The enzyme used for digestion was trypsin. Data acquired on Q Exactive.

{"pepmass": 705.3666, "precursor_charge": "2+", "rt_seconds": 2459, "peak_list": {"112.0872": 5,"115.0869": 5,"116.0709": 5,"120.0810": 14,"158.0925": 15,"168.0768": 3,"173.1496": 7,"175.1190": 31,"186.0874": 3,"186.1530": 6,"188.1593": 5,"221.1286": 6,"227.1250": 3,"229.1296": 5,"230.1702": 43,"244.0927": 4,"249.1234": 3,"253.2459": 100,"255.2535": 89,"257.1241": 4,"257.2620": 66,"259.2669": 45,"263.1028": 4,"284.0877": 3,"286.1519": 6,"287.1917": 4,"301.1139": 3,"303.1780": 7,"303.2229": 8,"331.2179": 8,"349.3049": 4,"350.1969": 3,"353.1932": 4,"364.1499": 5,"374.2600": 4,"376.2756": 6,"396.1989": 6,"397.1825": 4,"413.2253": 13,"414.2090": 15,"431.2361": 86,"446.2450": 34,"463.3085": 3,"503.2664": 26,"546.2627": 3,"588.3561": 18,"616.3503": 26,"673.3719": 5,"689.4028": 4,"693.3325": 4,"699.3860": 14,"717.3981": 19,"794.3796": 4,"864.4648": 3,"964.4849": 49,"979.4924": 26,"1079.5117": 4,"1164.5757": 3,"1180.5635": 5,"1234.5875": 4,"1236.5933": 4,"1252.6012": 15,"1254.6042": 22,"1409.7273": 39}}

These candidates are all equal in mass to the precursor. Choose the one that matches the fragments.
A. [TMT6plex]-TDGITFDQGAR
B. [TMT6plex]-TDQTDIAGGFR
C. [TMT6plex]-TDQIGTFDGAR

Select A ([TMT6plex]-TDGITFDQGAR).

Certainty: 99%
Matched peaks:
- Imm-R-NH3, 112.0872
- Imm-F, 120.0810
- y(1)-NH3, 158.0925
- y(1), 175.1190
- internal QG, 186.0874
- internal TF-CO, 221.1286
- y(2)-NH3, 229.1296
- intact tag, 230.1702
- internal DQ, 244.0927
- internal TF, 249.1234
- internal QGA, 257.1241
- internal FD, 263.1028
- y(3)-NH3, 286.1519
- internal DQG, 301.1139
- y(3), 303.1780
- a(1), 303.2229
- b(1), 331.2179
- internal TFD, 364.1499
- y(4)-H2O, 413.2253
- y(4)-NH3, 414.2090
- y(4), 431.2361
- b(2), 446.2450
- b(3), 503.2664
- y(5), 546.2627
- a(4), 588.3561
- b(4), 616.3503
- a(5), 689.4028
- y(6), 693.3325
- b(5)-H2O, 699.3860
- b(5), 717.3981
- y(7), 794.3796
- b(6), 864.4648
- y(9), 964.4849
- b(7), 979.4924
- y(10), 1079.5117
- b(9), 1164.5757
- prec, 1409.7273